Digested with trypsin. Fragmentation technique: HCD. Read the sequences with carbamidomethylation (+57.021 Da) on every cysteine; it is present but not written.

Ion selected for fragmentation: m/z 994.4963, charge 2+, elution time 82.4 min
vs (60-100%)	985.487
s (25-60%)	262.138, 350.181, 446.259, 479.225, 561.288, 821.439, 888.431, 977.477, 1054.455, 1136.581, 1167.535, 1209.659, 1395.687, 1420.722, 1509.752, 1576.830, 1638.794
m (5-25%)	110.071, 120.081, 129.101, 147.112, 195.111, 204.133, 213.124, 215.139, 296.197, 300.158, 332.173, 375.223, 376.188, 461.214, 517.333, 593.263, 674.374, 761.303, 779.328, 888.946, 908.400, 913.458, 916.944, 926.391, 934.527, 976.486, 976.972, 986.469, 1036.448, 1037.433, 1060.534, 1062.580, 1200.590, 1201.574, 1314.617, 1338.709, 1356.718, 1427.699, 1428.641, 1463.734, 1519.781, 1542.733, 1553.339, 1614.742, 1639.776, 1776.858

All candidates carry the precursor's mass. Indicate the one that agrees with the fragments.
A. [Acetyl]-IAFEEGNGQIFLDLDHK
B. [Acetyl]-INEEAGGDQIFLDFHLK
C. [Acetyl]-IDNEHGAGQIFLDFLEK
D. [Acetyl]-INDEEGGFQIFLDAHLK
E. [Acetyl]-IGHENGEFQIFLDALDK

Answer: E ([Acetyl]-IGHENGEFQIFLDALDK). Matched b and y ions by option: 3 for A, 2 for B, 4 for C, 2 for D and 26 for E.

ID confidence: 99%
Identified fragments:
110.071 imm. H
120.081 imm. F
129.101 y1-H2O
147.112 y1
195.111 b2-H2O
213.124 b2
262.138 y2
332.173 b3-H2O
350.181 b3
375.223 y3
376.188 int(FLD)
446.259 y4
461.214 b4-H2O
479.225 b4
561.288 y5
593.263 b5
674.374 y6
779.328 b7
821.439 y7
888.431 y15^2
908.400 b8-H2O
916.944 y16^2
926.391 b8
934.527 y8
985.487 p-H2O^2
1036.448 b9-H2O
1037.433 b9-NH3
1054.455 b9
1062.580 y9
1167.535 b10
1209.659 y10
1314.617 b11
1338.709 y11
1427.699 b12
1509.752 y13
1542.733 b13
1638.794 y14